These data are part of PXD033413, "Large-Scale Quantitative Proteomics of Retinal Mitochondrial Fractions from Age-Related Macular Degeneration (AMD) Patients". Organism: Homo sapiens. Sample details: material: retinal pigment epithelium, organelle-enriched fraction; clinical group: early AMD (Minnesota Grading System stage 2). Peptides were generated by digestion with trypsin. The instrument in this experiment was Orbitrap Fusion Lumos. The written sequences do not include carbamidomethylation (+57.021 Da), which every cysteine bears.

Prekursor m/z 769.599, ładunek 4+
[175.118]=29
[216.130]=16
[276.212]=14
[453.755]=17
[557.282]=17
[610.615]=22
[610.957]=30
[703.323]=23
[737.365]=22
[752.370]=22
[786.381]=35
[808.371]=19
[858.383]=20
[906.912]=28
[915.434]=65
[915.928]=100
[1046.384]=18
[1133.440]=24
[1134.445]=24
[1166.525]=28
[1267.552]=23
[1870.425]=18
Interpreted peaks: 175.118 y1 +R; 557.282 y5; 786.381 y7 +TQ; 1166.525 y10 +HQD; 915.434 y16^2; 610.615 y16^3; 1133.440 b10; 858.383 y15-NH3^2; 906.912 y16-NH3^2; 915.928 y16^2+i; 1134.445 b10+i
Suggested sequence: SKEEPCEEGSLPQSLHTHQDTQGTSHR, probability 0.60
Neutral mass: 3074.367 Da